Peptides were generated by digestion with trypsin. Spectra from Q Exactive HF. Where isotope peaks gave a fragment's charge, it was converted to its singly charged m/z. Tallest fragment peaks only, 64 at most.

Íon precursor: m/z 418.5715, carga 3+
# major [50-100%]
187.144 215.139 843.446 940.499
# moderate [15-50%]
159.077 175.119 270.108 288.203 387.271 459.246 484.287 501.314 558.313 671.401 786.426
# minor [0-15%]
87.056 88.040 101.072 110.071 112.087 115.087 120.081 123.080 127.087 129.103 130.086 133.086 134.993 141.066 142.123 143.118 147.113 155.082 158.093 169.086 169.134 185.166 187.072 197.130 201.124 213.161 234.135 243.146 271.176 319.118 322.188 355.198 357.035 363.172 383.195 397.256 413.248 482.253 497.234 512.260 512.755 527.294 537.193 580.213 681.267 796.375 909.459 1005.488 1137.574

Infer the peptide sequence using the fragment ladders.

The precursor ion at m/z 418.5715 carries charge 3+, so its neutral mass is 1252.693 Da.

With water plus a proton (19.018) as the starting point, the y ladder from the C-terminus reads:
y1 175.119: +156.101 = R
y2 322.188: +147.069 = F
y3 459.246: +137.058 = H
y4 558.313: +99.067 = V
y5 671.401: +113.088 = L/I
y6 786.426: +115.025 = D
y7 843.446: +57.020 = G
y8 940.499: +97.053 = P
Spacing between the final y ion and MH+: 313.20 = an open gap

Result: [313.20 Da]PGDLVHFR, incomplete where a mass is shown. L stands for leucine or isoleucine, which have the same mass.

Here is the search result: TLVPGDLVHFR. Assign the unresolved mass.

313.20: TLV, 313.200 by calculation
The peptide's calculated mass is 1252.693 Da.

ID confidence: 99%
Annotated peaks: 88.040 [immonium D], 110.071 [immonium H], 112.087 [immonium R-NH3], 120.081 [immonium F], 127.087 [internal PG-CO], 155.082 [internal PG], 158.093 [y1-NH3], 175.119 [y1], 185.166 [internal LV-CO], 187.144 [a2], 197.130 [b2-H2O], 213.161 [internal LV], 215.139 [b2], 270.108 [internal PGD], 322.188 [y2], 383.195 [internal PGDL], 459.246 [y3], 558.313 [y4], 671.401 [y5], 786.426 [y6], 843.446 [y7], 940.499 [y8]